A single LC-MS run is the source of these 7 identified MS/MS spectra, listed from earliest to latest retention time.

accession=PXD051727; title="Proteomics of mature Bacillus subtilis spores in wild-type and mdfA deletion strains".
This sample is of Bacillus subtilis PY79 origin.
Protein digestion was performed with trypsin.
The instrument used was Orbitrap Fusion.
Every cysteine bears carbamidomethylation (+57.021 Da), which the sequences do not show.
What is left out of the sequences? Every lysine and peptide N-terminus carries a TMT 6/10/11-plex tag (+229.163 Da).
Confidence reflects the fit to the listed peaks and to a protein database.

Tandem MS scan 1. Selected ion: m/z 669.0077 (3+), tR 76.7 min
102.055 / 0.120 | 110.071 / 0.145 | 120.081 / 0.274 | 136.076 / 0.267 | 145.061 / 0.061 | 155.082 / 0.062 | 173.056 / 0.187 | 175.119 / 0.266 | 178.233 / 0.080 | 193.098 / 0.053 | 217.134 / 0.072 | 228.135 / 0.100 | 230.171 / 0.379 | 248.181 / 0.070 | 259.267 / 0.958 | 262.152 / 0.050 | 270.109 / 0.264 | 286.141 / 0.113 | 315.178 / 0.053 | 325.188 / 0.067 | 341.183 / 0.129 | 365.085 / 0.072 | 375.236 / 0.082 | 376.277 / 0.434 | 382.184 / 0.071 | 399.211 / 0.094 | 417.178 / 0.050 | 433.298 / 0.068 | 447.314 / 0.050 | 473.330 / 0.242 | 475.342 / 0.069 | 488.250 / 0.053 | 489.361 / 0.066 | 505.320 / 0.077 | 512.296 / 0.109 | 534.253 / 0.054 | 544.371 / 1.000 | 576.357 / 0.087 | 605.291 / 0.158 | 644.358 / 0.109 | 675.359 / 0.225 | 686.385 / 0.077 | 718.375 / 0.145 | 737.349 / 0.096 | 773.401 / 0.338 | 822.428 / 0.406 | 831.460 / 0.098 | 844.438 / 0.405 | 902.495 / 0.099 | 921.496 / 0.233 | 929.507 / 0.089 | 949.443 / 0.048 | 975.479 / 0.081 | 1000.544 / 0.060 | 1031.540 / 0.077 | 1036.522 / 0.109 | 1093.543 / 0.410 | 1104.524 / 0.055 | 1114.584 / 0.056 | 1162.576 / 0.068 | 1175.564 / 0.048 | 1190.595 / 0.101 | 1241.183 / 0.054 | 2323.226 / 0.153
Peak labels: 175.119 y1 +R, 534.253 y4 +ETE, 605.291 y5 +A, 718.375 y6 +I, 831.460 y7 +L, 902.495 y8 +A, 1031.540 y9 +E, 1162.576 y10 +M, 644.358 b4, 102.055 immonium E, 230.171 cleaved tag
Putative peptide: AQTNQAMEALIAETER, probable, 90%
Protein: M20 peptidase aminoacylase family protein (amhX, A0AAQ3ERK8); Observed mass: 2004.001 Da

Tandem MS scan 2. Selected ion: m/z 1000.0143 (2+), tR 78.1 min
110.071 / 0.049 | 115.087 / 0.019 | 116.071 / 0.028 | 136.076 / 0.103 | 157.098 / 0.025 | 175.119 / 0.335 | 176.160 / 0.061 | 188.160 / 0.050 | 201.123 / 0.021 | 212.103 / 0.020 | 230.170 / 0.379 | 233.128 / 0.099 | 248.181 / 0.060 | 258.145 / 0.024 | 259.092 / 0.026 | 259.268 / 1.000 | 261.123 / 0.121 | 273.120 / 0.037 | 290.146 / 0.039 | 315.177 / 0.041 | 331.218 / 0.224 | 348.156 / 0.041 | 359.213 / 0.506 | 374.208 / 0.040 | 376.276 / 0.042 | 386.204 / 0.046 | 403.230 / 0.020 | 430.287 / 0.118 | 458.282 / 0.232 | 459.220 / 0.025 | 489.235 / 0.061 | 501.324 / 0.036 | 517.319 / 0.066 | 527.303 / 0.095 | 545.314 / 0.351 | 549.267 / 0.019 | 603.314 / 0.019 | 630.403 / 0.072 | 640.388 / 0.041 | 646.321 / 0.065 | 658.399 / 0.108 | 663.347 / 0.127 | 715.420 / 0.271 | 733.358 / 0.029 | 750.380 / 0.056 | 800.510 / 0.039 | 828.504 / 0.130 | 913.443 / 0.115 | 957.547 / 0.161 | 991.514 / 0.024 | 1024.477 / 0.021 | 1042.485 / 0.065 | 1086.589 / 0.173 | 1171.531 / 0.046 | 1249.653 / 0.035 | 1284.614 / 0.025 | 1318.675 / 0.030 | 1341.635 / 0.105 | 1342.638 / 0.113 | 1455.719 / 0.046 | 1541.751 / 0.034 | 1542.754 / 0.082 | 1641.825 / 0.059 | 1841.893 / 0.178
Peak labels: 175.119 y1 +R, 290.146 y2 +D, 403.230 y3 +L, 663.347 y5 +PY, 750.380 y6 +S, 913.443 y7 +Y, 1042.485 y8 +E, 1171.531 y9 +E, 1284.614 y10 +L, 1341.635 y11 +G, 1541.751 y13 +SI, 359.213 b1 +E, 458.282 b2 +V, 545.314 b3 +S, 658.399 b4 +I, 715.420 b5 +G, 828.504 b6 +L, 957.547 b7 +E, 1086.589 b8 +E, 1249.653 b9 +Y, 273.120 y2-NH3, 386.204 y3-NH3, 549.267 y4-NH3, 646.321 y5-NH3, 733.358 y6-NH3, 1024.477 y8-H2O, 527.303 b3-H2O, 640.388 b4-H2O, 1318.675 b10-H2O, 331.218 a1, 430.287 a2, 517.319 a3, 630.403 a4, 800.510 a6, 201.123 int(SI), 233.128 int(PY-CO), 258.145 int(SIG), 259.092 int(EE), 261.123 int(PY), 348.156 int(YSP), 374.208 int(PYL), 489.235 int(PYLD), 136.076 immonium Y, 230.170 cleaved tag, 1342.638 y11 13C
Putative peptide: EVSIGLEEYSPYLDR, secure, 99%
Protein: Agmatinase (speB, P70999); Observed mass: 1998.014 Da

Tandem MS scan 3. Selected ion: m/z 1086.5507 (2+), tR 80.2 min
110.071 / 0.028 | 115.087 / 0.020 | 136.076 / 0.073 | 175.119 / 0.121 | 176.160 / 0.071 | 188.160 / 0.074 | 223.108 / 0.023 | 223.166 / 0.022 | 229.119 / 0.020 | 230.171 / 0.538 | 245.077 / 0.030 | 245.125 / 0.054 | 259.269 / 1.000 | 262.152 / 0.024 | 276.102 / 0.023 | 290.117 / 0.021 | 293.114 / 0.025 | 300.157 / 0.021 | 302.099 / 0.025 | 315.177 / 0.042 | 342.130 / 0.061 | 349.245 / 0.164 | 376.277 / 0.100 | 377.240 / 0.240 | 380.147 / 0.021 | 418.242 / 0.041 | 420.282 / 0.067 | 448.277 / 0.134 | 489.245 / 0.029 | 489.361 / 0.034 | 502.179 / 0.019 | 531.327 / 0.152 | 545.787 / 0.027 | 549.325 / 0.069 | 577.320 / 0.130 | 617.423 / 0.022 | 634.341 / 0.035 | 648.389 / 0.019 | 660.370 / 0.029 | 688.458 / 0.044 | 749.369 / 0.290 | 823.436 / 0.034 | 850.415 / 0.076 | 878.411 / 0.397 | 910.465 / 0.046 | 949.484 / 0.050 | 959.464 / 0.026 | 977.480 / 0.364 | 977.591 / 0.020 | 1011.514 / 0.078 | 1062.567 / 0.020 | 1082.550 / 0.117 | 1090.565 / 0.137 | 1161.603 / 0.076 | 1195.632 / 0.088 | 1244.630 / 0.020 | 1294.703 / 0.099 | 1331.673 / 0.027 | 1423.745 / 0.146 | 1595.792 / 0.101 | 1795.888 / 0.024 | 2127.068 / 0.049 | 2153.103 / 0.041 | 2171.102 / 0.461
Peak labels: 175.119 y1 +R, 262.152 y2 +S, 418.242 y4 +GV, 531.327 y5 +L, 660.370 y6 +E, 823.436 y7 +Y, 910.465 y8 +S, 1011.514 y9 +T, 1082.550 y10 +A, 1195.632 y11 +I, 1294.703 y12 +V, 1423.745 y13 +E, 1595.792 y15 +GD, 1795.888 y17 +AE, 377.240 b1 +F, 448.277 b2 +A, 577.320 b3 +E, 634.341 b4 +G, 749.369 b5 +D, 878.411 b6 +E, 977.480 b7 +V, 1090.565 b8 +I, 1161.603 b9 +A, 245.125 y2-NH3, 959.464 b7-H2O, 1244.630 b10-H2O, 1331.673 b11-H2O, 349.245 a1, 420.282 a2, 549.325 a3, 850.415 a6, 949.484 a7, 1062.567 a8, 229.119 int(EV), 245.077 int(DE), 293.114 int(YE), 300.157 int(ELG), 302.099 int(EGD), 380.147 int(SYE), 136.076 immonium Y, 230.171 cleaved tag
Putative peptide: FAEGDEVIATSYELGVSR, secure, 99%
Protein: Putative quinone oxidoreductase YhfP (yhfP, O07615); Observed mass: 2171.087 Da

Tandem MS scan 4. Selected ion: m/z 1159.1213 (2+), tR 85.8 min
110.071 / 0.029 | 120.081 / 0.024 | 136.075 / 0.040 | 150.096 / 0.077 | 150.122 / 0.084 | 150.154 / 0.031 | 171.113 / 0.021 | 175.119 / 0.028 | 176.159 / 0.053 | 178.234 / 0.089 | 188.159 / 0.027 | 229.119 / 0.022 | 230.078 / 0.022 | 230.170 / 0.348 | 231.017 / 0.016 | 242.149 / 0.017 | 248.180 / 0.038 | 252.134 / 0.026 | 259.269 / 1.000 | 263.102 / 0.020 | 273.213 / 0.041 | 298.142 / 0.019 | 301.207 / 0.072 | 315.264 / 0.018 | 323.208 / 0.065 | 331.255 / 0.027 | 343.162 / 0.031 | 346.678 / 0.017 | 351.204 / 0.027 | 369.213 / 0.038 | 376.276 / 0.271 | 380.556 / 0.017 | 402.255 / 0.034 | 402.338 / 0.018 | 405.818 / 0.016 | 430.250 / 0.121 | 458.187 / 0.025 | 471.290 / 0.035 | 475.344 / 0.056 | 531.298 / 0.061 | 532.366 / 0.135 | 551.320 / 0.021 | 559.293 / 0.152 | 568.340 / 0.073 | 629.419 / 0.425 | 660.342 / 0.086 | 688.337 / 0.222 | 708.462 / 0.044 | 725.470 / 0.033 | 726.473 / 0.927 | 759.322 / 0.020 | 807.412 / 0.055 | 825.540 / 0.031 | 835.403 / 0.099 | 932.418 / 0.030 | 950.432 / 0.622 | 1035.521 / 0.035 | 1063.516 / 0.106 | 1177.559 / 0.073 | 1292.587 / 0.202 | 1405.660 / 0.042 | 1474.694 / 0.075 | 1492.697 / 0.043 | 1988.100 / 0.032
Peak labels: 376.276 y1 +K, 475.344 y2 +V, 532.366 y3 +G, 629.419 y4 +P, 726.473 y5 +P, 825.540 y6 +V, 301.207 b1 +A, 430.250 b2 +E, 559.293 b3 +E, 688.337 b4 +E, 835.403 b5 +F, 950.432 b6 +D, 1063.516 b7 +L, 1177.559 b8 +N, 1292.587 b9 +D, 1405.660 b10 +L, 1492.697 b11 +S, 932.418 b6-H2O, 1474.694 b11-H2O, 273.213 a1, 402.255 a2, 531.298 a3, 660.342 a4, 807.412 a5, 1035.521 a7, 229.119 int(DL), 230.078 int(ND), 252.134 int(PPG), 263.102 int(FD), 343.162 int(DLN), 351.204 int(VPPG), 458.187 int(DLND), 120.081 immonium F, 230.170 cleaved tag
Putative peptide: AEEEFDLNDLSVPPGVK, secure, 99%
Protein: RNA polymerase sigma factor SigA (sigA, P06224); Observed mass: 2316.228 Da

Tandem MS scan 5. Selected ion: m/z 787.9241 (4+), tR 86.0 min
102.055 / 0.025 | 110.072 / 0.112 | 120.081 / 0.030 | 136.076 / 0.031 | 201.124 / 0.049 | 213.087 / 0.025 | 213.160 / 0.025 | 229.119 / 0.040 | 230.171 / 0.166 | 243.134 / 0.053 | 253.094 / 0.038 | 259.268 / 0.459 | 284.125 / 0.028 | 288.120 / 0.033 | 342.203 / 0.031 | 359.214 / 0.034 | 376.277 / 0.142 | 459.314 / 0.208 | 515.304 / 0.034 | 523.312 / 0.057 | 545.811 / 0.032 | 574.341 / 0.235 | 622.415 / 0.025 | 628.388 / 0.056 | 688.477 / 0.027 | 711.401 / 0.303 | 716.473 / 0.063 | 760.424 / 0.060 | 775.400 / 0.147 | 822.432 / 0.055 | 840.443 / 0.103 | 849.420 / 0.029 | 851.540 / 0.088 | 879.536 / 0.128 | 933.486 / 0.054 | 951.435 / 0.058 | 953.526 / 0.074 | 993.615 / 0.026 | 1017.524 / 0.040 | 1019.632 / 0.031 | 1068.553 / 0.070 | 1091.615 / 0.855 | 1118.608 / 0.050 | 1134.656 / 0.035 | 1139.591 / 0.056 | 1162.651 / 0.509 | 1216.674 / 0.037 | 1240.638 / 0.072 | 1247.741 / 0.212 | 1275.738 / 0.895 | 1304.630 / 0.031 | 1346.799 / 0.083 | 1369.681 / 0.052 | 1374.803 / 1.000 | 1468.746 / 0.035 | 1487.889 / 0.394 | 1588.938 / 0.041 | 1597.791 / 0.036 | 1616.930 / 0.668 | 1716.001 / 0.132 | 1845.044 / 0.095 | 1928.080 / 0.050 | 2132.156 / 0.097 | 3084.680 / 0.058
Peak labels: 376.277 y1 +K, 523.312 y2 +M[+15.9949], 775.400 y4 +HD, 1017.524 y6 +LE, 1304.630 y9 +TAD, 359.214 b1 +E, 716.473 b2 +K, 879.536 b3 +Y, 1091.615 b5 +PD, 1162.651 b6 +A, 1275.738 b7 +L, 1374.803 b8 +V, 1487.889 b9 +I, 1616.930 b10 +E, 1716.001 b11 +V, 1845.044 b12 +E, 2132.156 b15 +TAD, 459.314 y2-CH4SO, 574.341 y3-CH4SO, 711.401 y4-CH4SO, 840.443 y5-CH4SO, 953.526 y6-CH4SO, 1068.553 y7-CH4SO, 1139.591 y8-CH4SO, 1240.638 y9-CH4SO, 1369.681 y10-CH4SO, 1468.746 y11-CH4SO, 1597.791 y12-CH4SO, 1928.080 b13-H2O, 688.477 a2, 851.540 a3, 1134.656 a6, 1247.741 a7, 1588.938 a10, 201.124 int(EV-CO), 213.087 int(PD), 213.160 int(LV), 229.119 int(EV), 243.134 int(IE), 253.094 int(HD), 284.125 int(PDA), 288.120 int(TAD), 342.203 int(VIE), 102.055 immonium E, 110.072 immonium H, 136.076 immonium Y, 230.171 cleaved tag
Putative peptide: EKYPDALVIEVETADLEHDM[+15.9949]K, secure, 99%
Protein: Regulator of sigma-W protease RasP (rasP, O31754); Observed mass: 3147.667 Da

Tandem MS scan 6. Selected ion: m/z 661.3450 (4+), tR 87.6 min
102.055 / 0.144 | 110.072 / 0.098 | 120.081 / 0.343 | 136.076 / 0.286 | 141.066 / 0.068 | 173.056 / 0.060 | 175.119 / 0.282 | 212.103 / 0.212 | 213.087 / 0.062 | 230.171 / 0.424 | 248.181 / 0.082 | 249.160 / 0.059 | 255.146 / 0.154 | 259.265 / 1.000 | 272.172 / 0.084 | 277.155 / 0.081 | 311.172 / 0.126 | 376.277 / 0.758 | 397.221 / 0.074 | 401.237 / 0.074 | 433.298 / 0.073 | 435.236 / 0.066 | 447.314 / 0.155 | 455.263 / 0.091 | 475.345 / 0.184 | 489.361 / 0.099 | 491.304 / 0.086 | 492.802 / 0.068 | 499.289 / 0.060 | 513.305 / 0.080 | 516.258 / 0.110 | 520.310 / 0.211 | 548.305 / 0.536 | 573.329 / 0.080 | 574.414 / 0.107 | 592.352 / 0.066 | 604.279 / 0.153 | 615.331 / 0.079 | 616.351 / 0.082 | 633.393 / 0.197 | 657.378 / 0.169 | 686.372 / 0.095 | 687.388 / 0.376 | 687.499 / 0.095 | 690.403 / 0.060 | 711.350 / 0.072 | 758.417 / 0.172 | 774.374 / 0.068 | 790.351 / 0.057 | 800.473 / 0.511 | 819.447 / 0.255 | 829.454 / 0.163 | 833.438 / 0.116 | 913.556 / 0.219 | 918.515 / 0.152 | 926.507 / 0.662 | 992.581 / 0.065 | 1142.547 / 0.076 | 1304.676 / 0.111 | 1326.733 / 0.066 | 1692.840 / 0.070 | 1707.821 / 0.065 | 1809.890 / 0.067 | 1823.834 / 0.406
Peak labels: 175.119 y1 +R, 758.417 y8, 829.454 y9 +A, 926.507 y10 +P, 616.351 b4, 687.388 b5 +A, 800.473 b6 +I, 913.556 b7 +I, 102.055 immonium E, 230.171 cleaved tag
Putative peptide: ALDSAIIAAADECSVPAGGALAVDR, probable, 90%
Protein: Methylenetetrahydrofolate--tRNA-(uracil-5-)-methyltransferase TrmFO (trmFO, P39815); Observed mass: 2641.351 Da

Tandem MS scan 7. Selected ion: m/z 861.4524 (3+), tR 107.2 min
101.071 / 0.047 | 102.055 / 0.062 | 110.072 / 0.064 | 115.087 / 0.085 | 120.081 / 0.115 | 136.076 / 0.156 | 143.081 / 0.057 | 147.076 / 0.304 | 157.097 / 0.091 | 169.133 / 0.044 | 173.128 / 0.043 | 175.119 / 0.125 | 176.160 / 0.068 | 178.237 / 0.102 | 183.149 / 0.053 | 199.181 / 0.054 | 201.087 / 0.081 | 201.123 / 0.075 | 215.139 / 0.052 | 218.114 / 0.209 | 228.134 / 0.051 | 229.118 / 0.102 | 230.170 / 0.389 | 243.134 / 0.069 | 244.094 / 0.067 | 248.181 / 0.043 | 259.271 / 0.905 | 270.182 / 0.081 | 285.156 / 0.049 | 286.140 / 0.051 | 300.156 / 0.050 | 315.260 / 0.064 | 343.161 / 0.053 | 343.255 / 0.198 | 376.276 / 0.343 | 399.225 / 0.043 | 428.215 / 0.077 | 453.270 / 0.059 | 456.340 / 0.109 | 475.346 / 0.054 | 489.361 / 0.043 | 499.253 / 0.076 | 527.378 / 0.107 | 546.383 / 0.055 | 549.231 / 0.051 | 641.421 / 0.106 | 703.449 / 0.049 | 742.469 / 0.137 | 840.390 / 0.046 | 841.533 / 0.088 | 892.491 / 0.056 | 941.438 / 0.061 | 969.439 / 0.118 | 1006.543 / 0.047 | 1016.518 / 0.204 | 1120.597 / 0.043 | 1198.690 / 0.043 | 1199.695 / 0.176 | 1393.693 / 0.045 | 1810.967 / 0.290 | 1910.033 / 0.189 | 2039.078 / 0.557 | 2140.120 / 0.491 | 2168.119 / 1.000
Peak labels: 147.076 y1 +Q, 218.114 y2 +A, 343.255 b1 +L, 456.340 b2 +L, 527.378 b3 +A, 641.421 b4 +N, 742.469 b5 +T, 841.533 b6 +V, 1198.690 b9 +IED, 201.087 y2-NH3, 300.156 y3-NH3, 399.225 y4-NH3, 315.260 a1, 101.071 immonium Q, 102.055 immonium E, 136.076 immonium Y, 230.170 cleaved tag
Putative peptide: LLANTVIEDYRYEVEEVVAQ, probable, 90%
Protein: Phosphoribosylformylglycinamidine synthase subunit PurS (purS, P12049); Observed mass: 2581.335 Da